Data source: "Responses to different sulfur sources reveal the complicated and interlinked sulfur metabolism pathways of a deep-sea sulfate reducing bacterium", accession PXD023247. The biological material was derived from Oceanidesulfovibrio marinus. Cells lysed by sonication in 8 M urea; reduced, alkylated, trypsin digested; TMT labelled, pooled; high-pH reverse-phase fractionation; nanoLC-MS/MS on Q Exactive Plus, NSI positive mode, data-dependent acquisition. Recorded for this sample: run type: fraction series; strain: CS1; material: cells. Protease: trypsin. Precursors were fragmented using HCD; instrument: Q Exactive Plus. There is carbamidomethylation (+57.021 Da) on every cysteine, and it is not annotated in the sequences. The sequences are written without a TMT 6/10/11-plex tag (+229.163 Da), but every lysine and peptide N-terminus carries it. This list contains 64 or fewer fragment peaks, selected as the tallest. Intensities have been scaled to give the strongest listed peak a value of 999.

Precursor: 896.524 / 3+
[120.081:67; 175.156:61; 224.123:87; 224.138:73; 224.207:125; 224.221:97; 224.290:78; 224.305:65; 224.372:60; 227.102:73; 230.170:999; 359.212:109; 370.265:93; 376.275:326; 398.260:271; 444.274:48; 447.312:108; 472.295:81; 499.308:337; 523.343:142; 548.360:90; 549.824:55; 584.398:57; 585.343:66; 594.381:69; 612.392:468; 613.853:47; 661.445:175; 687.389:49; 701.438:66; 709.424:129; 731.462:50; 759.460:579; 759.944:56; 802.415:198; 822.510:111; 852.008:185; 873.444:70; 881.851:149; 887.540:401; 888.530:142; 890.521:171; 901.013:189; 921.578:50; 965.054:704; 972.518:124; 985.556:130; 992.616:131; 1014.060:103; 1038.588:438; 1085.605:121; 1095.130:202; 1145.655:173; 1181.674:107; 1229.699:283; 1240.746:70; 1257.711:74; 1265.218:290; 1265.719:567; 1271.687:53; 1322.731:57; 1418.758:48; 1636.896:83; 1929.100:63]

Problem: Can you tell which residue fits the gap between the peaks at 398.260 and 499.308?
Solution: Spacing 101.048 -> threonine (T), residue mass 101.048.

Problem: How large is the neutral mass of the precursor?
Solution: First m/z − 1.00728, then × 3: 2686.550 Da.

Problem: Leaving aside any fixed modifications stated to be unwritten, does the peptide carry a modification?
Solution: No, nothing to report.

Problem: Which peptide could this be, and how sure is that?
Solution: PATLFPELAGASFLRPEITAK
Confidence: confident

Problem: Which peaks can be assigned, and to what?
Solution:
- 376.275: y1+ +K
- 447.312: y2+ +A
- 548.360: y3+ +T
- 661.445: y4+ +I
- 887.540: y6+ +PE
- 444.274: y6++
- 759.944: y12++
- 852.008: y14++ +LA
- 1929.100: y16+ +PE
- 965.054: y16++
- 1038.588: y17++ +F
- 1095.130: y18++ +L
- 1145.655: y19++ +T
- 398.260: b2+ +PA
- 499.308: b3+ +T
- 612.392: b4+ +L
- 759.460: b5+ +F
- 985.556: b7+ +PE
- 901.013: b15++
- 1014.060: b17++ +PE
- 594.381: b4-H2O+
- 370.265: a2+
- 584.398: a4+
- 731.462: a5+
- 890.521: prec-H2O+++
- 227.102: int. PE
- 120.081: imm F
- 230.170: whole tag

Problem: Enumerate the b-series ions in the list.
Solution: b2, b3, b4, b5, b7, b15 and b17.

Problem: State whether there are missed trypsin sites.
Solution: Count: 0.